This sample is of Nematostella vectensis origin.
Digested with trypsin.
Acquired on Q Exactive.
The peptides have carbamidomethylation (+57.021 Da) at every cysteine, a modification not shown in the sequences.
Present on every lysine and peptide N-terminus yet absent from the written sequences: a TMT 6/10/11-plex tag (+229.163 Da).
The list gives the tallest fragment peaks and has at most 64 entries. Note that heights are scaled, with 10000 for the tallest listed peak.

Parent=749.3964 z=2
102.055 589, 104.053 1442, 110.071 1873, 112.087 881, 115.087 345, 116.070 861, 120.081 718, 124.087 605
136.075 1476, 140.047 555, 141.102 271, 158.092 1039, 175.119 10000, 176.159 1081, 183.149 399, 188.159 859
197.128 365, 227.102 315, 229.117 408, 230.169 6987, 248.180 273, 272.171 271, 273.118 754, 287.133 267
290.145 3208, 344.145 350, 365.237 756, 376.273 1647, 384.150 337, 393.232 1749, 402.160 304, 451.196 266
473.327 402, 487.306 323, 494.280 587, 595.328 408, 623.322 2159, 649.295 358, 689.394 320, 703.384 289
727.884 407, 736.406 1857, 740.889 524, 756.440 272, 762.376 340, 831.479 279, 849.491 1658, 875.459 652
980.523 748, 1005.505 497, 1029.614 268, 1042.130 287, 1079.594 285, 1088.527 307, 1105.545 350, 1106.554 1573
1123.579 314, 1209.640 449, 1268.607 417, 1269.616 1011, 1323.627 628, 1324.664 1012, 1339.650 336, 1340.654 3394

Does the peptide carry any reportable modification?
No modifications to list.

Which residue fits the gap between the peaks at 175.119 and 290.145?
A residue mass of 115.027, that of aspartate (D), matches the observed gap of 115.026.

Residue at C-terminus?
R, that is, arginine.

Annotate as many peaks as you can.
175.119 y1
290.145 y2
649.295 y5
762.376 y6
875.459 y7
1105.545 y9
393.232 b1
494.280 b2
623.322 b3
736.406 b4
849.491 b5
980.523 b6
1079.594 b7
158.092 y1-NH3
273.118 y2-NH3
402.160 y3-NH3
1088.527 y9-NH3
831.479 b5-H2O
365.237 a1
595.328 a3
229.117 internal VE
344.145 internal VED
102.055 imm(E)
104.053 imm(M)
112.087 imm(R-NH3)
136.075 imm(Y)
230.169 intact tag

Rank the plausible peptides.
YTEILMVEDR (0.99)

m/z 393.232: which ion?
The ion observed at m/z 393.232 is b1. It represents the first residue (Y), charge 1+.

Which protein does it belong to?
Target of EGR1 protein 1 (NEMVEDRAFT_v1g93188, A7RTS8), residues 241 to 250.